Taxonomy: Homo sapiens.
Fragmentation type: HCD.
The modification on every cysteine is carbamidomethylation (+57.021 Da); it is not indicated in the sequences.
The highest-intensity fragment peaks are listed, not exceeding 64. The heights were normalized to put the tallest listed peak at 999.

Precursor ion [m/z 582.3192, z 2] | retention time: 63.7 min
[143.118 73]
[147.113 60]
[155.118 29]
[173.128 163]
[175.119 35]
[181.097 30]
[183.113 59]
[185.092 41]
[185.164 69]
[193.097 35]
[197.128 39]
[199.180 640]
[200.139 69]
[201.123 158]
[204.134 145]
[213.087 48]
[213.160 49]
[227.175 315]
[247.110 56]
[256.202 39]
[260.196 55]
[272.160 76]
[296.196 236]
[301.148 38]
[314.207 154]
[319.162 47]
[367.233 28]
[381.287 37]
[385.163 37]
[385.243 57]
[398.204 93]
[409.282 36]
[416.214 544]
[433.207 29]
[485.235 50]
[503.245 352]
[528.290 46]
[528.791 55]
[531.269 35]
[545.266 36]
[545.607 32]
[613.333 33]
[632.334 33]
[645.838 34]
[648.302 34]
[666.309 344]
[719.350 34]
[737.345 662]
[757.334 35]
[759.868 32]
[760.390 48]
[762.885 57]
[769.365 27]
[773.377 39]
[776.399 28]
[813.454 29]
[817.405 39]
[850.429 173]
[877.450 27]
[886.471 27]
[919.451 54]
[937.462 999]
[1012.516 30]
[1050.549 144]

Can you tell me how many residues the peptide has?
The peptide is 11 residues long.

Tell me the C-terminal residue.
K, lysine.

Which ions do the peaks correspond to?
147.11,y1+ +K
204.13,y2+ +G
319.16,y3+ +D
416.21,y4+ +P
503.25,y5+ +S
666.31,y6+ +Y
737.35,y7+ +A
850.43,y8+ +I
937.46,y9+ +S
1050.55,y10+ +L
227.18,b2+ +IL
314.21,b3+ +S
301.15,y3-H2O+
398.20,y4-H2O+
485.24,y5-H2O+
648.30,y6-H2O+
919.45,y9-H2O+
296.20,b3-H2O+
409.28,b4-H2O+
199.18,a2+
173.13,internal-LS-CO
183.11,internal-LS-H2O
185.09,internal-SP
201.12,internal-LS
213.09,internal-PD
272.16,internal-SIA
385.24,internal-LSIA

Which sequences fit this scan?
1) ILSIAYSPDGK (confidence 99%)